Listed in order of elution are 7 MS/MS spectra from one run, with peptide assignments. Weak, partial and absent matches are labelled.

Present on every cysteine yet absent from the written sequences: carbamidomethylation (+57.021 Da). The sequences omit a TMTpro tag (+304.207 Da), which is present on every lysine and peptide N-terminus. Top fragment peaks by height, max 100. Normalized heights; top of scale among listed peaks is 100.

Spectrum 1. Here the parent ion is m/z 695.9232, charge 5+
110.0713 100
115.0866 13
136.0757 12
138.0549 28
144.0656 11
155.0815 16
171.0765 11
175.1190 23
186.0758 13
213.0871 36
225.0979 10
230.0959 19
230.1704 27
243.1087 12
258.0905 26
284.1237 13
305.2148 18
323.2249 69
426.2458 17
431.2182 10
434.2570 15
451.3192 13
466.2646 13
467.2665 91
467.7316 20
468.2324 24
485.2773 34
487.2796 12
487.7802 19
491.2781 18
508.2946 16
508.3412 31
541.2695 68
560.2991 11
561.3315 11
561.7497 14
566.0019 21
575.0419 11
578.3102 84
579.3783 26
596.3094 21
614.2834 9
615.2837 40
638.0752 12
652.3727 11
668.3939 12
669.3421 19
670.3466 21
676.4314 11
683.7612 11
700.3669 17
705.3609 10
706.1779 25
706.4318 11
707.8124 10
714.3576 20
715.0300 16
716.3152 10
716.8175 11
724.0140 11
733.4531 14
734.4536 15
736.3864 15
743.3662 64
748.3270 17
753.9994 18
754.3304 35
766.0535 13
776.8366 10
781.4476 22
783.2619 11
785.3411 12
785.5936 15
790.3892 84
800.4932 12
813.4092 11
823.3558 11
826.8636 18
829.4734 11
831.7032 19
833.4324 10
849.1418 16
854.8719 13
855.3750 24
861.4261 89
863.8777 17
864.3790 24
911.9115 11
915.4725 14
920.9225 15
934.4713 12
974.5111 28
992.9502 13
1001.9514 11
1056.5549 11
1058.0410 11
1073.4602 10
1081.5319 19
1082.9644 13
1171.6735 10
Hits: {"EGSPDALQNPCYIGTHGCDTNAACRPGPR": "90%"}
Modifications: only the fixed ones
Share of listed intensity explained: 38%
Protein match: Nidogen-1 (NID1, P14543)
Residues whose order the peaks leave open: P4-D5, Q8-N9, P10-C11, Y12-I13, G14-H16, G17-A22, A23-R25, P26-P28
Peak labels: [(175.12, "y1"), (426.25, "y4"), (813.41, "y7"), (716.32, "y13++"), (863.88, "y16++"), (1001.95, "y18++"), (754.00, "y20+++"), (434.26, "b1"), (491.28, "b2"), (578.31, "b3"), (790.39, "b5"), (861.43, "b6"), (974.51, "b7"), (1081.53, "y10-H2O"), (541.27, "y10-H2O++"), (854.87, "y16-H2O++"), (911.91, "y17-NH3++"), (992.95, "y18-H2O++"), (1073.46, "y19-NH3++"), (560.30, "b3-H2O"), (833.43, "a6"), (284.12, "PDA internal"), (110.07, "imm. H"), (136.08, "imm. Y"), (305.21, "tag ion"), (716.82, "y13++ M+1"), (754.33, "y20+++ M+1"), (855.38, "y16-H2O++ M+1"), (864.38, "y16++ M+1")]

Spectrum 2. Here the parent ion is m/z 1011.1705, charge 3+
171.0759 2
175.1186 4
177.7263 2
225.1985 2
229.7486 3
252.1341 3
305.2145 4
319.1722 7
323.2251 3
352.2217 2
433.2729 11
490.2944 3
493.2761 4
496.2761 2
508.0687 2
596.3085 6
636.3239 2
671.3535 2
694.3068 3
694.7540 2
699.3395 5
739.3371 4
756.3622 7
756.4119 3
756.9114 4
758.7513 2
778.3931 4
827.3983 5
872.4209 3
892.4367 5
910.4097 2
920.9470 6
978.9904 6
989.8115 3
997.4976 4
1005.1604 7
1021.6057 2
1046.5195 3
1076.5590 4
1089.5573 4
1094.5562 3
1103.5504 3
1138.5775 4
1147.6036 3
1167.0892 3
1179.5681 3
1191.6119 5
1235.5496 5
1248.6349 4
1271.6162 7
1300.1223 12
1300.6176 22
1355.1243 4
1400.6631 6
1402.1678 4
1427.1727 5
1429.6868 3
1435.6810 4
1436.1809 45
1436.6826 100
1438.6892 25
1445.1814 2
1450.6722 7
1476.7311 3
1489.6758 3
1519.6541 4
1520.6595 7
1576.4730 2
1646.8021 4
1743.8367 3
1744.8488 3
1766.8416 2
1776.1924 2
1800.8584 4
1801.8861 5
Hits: {"QGPSGASGERGPP[Oxidation]GPMGPPGLAGPPGESGR": "70%", "QGPSGASGERGPPGPM[Oxidation]GPPGLAGPPGESGR": "25%"}
Same sequence; the site is what is uncertain.
Protein match: Collagen alpha-1(I) chain (COL1A1, P02452)
Peak labels, assuming the first: [(175.12, "y1"), (319.17, "y3"), (699.34, "y7"), (756.36, "y8"), (827.40, "y9"), (997.50, "y11"), (1094.56, "y12"), (1191.61, "y13"), (596.31, "y13++"), (1248.63, "y14"), (1476.73, "y16"), (1646.80, "y18"), (1743.84, "y19"), (872.42, "y19++"), (1800.86, "y20"), (978.99, "y21++"), (1179.57, "y26++"), (1271.62, "y28++"), (1300.12, "y29++"), (433.27, "b1"), (490.29, "b2"), (778.39, "b14++"), (892.44, "b16++"), (920.95, "b17++"), (1046.52, "b20++"), (1138.58, "b22++"), (1167.09, "b23++"), (1400.66, "b28++"), (739.34, "y8-NH3"), (1076.56, "y12-H2O"), (636.32, "b11-NH3++"), (1766.84, "b16-NH3"), (1005.16, "prec-H2O+++"), (252.13, "GPP internal"), (493.28, "PPGLAG internal"), (305.21, "tag ion"), (1300.62, "y29++ M+1"), (1744.85, "y19 M+1")]

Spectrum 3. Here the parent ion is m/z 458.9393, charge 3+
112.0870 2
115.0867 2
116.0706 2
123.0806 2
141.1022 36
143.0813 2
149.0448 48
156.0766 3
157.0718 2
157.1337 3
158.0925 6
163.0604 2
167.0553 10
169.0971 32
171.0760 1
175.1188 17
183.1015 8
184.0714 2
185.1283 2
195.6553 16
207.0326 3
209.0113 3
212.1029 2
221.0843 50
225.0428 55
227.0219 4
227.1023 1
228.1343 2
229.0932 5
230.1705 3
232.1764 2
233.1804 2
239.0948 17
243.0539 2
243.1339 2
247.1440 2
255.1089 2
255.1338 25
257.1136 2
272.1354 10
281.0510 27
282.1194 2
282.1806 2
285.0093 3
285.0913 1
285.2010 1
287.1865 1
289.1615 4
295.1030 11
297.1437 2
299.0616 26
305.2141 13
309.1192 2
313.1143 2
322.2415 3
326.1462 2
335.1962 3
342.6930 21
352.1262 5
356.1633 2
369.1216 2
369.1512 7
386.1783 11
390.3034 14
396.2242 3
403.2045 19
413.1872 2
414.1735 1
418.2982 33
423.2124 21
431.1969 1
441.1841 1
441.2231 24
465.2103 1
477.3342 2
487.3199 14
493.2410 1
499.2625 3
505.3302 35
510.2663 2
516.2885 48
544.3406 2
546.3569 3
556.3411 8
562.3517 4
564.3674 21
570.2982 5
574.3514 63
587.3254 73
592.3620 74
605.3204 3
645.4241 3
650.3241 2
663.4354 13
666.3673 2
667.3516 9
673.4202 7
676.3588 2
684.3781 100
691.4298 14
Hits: {"ISSVPAINNR": "99%"}
Modifications: only the fixed ones
Share of listed intensity explained: 61%
Protein match: Prolargin (PRELP, P51888)
Residues whose order the peaks leave open: none
Peak labels: [(175.12, "y1"), (289.16, "y2"), (403.20, "y3"), (516.29, "y4"), (587.33, "y5"), (684.38, "y6"), (342.69, "y6++"), (418.30, "b1"), (505.33, "b2"), (592.36, "b3"), (691.43, "b4"), (158.09, "y1-NH3"), (272.14, "y2-NH3"), (386.18, "y3-NH3"), (499.26, "y4-NH3"), (570.30, "y5-NH3"), (667.35, "y6-NH3"), (487.32, "b2-H2O"), (574.35, "b3-H2O"), (673.42, "b4-H2O"), (390.30, "a1"), (477.33, "a2"), (564.37, "a3"), (663.44, "a4"), (141.10, "PA-CO internal"), (157.13, "AI-CO internal"), (169.10, "PA internal"), (185.13, "AI internal"), (228.13, "IN internal"), (229.09, "NN internal"), (282.18, "PAI internal"), (396.22, "PAIN internal"), (510.27, "PAINN internal"), (112.09, "imm. R-NH3"), (305.21, "tag ion")]

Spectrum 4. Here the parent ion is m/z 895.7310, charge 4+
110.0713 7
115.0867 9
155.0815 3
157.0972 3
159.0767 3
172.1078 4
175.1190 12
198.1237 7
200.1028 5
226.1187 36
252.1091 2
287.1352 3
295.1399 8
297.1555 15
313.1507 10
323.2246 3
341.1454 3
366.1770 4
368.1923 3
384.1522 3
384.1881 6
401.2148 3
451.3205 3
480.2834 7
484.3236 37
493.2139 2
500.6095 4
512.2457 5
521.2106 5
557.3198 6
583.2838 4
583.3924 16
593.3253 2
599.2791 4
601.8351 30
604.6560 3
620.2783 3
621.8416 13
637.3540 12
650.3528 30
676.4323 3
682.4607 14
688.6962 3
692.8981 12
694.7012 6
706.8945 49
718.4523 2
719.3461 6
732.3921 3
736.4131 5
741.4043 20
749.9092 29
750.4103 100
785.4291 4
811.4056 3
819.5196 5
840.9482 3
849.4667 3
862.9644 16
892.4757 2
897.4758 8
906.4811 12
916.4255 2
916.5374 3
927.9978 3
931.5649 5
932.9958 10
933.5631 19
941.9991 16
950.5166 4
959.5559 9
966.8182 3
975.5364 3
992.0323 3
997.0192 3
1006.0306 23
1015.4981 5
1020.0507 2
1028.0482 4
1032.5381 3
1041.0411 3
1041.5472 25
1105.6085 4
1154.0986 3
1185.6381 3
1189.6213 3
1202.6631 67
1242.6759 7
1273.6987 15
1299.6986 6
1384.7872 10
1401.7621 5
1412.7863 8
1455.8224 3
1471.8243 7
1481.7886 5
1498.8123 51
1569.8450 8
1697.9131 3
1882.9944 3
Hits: {"RVASGPSPGEGISPQSAQAPQAPGDNHVVPVLR": "99%"}
Modifications: only the fixed ones
Share of listed intensity explained: 88%
Protein match: Major vault protein (MVP, Q14764)
Residues whose order the peaks leave open: R1-S4, G5-S7, P8-G9, P14-Q15, G24-D25, P30-L32
Peak labels: [(175.12, "y1"), (484.32, "y4"), (583.39, "y5"), (682.46, "y6"), (819.52, "y7"), (933.56, "y8"), (1105.61, "y10"), (1202.66, "y11"), (601.84, "y11++"), (1273.70, "y12"), (637.35, "y12++"), (1401.76, "y13"), (1498.81, "y14"), (749.91, "y14++"), (1569.85, "y15"), (785.43, "y15++"), (1697.91, "y16"), (1041.04, "y20++"), (718.45, "b4"), (959.56, "b7"), (480.28, "b7++"), (557.32, "b9++"), (1242.68, "b10"), (621.84, "b10++"), (1299.70, "b11"), (650.35, "b11++"), (1412.79, "b12"), (706.89, "b12++"), (750.41, "b13++"), (862.96, "b15++"), (906.48, "b16++"), (1882.99, "b17"), (942.00, "b17++"), (1006.03, "b18++"), (1041.55, "b19++"), (1154.10, "b21++"), (1189.62, "b22++"), (966.82, "b27+++"), (916.54, "y8-NH3"), (1185.64, "y11-NH3"), (593.33, "y11-NH3++"), (840.95, "y16-NH3++"), (741.40, "b13-H2O++"), (897.48, "b16-H2O++"), (933.00, "b17-H2O++"), (997.02, "b18-H2O++"), (1032.54, "b19-H2O++"), (931.56, "a7"), (1384.79, "a12"), (155.08, "GP internal"), (159.08, "AS internal"), (172.11, "AQ-CO internal"), (198.12, "PQ-CO internal"), (200.10, "AQ internal"), (226.12, "PQ internal"), (252.11, "NH internal"), (287.14, "QSA internal"), (295.14, "SPQ-H2O internal"), (297.16, "QAP internal"), (313.15, "SPQ internal"), (341.15, "PGEG internal"), (368.19, "AQAP internal"), (384.15, "PGDN internal"), (384.19, "PQSA internal"), (512.25, "PQSAQ internal"), (521.21, "PGDNH internal"), (583.28, "PQSAQA internal"), (620.28, "PGDNHV internal"), (110.07, "imm. H")]

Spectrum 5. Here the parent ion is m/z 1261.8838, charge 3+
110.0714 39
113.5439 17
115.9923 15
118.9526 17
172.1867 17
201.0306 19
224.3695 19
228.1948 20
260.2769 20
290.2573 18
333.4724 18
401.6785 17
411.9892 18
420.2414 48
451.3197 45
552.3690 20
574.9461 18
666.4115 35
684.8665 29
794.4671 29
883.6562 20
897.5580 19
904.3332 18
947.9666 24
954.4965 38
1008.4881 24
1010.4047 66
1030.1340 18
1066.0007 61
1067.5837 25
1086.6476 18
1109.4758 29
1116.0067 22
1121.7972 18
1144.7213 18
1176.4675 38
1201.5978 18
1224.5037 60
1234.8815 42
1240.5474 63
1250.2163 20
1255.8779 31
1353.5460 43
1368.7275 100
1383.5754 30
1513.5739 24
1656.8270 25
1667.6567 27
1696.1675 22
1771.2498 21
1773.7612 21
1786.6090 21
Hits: {"DGECEDVDECAM[Oxidation]GTHTCQPGFLCQNTK": "99%"}
Modifications: oxidation on M12
Share of listed intensity explained: 53%
Protein match: Fibulin-2 (FBLN2, P98095)
Residues whose order the peaks leave open: G2-D6, A11-T14, H15-T16, C17-Q18, P19-F21
Peak labels: [(451.32, "y1"), (552.37, "y2"), (666.41, "y3"), (794.47, "y4"), (954.50, "y5"), (1067.58, "y6"), (1368.73, "y9"), (684.87, "y9++"), (1656.83, "y11"), (947.97, "y13++"), (420.24, "b1"), (1010.40, "b6"), (1109.48, "b7"), (1224.50, "b8"), (1353.55, "b9"), (1513.57, "b10"), (1667.66, "b12-CH4SO"), (1240.55, "prec-CH4SO+++"), (1255.88, "prec-H2O+++"), (110.07, "imm. H")]

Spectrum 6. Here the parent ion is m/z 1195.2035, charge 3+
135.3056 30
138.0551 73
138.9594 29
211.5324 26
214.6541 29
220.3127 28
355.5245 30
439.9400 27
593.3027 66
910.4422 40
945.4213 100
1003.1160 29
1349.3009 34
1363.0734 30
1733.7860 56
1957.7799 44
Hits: {"CQPGYYGDGFQCIPDSTSSLTPCEQQQR": "60%"}
Peak labels: [(945.42, "y7"), (1733.79, "y15"), (593.30, "b2"), (910.44, "b5")]

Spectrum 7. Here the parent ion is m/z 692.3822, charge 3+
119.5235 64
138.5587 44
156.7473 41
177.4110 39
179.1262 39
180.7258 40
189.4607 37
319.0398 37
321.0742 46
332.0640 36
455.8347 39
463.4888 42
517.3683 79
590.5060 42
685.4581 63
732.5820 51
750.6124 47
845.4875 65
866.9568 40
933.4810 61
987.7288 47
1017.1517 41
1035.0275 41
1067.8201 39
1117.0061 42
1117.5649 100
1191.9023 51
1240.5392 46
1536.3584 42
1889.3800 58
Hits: {"VIPACLPSPNYVVADR": "90%"}
Modifications: only the fixed ones
Share of listed intensity explained: 25%
Protein match: Plasminogen (PLG, P00747)
Residues whose order the peaks leave open: V1-I2, P3-A4, P7-S8, P9-R16
Peak labels: [(933.48, "y8"), (1117.56, "y10"), (517.37, "b2"), (685.46, "b4"), (845.49, "b5")]

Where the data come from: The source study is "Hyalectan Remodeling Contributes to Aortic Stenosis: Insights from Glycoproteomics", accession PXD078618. Species: Homo sapiens. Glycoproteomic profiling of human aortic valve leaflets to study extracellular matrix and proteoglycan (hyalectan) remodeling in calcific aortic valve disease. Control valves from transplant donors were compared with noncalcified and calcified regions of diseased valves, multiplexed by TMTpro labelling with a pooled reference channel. The sample: material: aortic valve leaflet; extract: guanidine HCl extract, glycopeptide enriched (HILIC-Z); multiplexed groups: control valve, noncalcified and calcified regions of diseased valve, pooled reference. The proteins had been digested by trypsin. MS2 spectra: HCD, acquired on Orbitrap Ascend.